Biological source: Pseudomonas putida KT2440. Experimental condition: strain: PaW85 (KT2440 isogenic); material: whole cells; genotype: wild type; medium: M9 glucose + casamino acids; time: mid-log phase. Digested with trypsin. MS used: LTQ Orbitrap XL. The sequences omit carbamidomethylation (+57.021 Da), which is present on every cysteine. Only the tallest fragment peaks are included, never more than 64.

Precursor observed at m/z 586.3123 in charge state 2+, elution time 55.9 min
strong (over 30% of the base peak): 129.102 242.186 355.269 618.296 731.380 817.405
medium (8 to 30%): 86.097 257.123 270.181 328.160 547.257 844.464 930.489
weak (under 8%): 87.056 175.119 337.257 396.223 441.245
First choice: AANALIANNSGR
Confidence: 0.99
Modified residues: none | Chemical formula: C47H82N18O17 | Matched intensity: 43% | Species: Pseudomonas putida | Order not shown by the fragments: A1-N3, N8-G11
Peaks accounted for: Imm-L/I 86.097 | Imm-N 87.056 | y1 175.119 | b3 257.123 | b4 328.160 | b5 441.245 | y5 547.257 | y6 618.296 | y7 731.380 | y8 844.464